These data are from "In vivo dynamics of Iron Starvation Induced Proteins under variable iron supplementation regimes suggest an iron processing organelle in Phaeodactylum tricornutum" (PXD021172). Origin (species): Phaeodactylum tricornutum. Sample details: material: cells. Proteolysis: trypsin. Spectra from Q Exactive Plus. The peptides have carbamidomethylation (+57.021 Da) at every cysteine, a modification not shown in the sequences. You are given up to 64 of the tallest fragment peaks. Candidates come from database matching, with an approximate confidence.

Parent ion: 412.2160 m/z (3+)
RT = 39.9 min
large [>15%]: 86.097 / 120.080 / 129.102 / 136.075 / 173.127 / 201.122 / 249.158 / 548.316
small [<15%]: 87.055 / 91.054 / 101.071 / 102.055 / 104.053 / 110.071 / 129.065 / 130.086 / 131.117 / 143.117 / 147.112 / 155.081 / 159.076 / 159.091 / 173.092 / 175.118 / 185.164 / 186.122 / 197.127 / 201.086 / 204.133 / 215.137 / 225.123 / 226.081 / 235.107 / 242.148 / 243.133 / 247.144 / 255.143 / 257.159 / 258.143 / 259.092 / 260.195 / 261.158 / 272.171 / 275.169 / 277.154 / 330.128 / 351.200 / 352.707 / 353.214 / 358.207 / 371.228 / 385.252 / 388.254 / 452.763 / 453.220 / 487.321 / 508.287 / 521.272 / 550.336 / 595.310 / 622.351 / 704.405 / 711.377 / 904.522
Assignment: AEEISSMVLQK
How sure: 0.99
Could also be: n/a
PTMs: none
Calculated monoisotopic mass: 1233.6275 Da
Mass error: -1.1 ppm
Matched intensity: 38%
Backbone bonds with an ion: 6 of 10
Species: Phaeodactylum tricornutum
Precursor neutral mass: 1233.626 Da
Ions assigned: y1 (147.112); y2 (275.169); y3 (388.254); y4 (487.321); b2 (201.086); b3 (330.128); y1-18 (129.102); y1-17 (130.086); y2-18 (257.159); y2-17 (258.143); y3-17 (371.228); a2 (173.092); imm L/I (86.097); imm Q (101.071); imm E (102.055); imm M (104.053)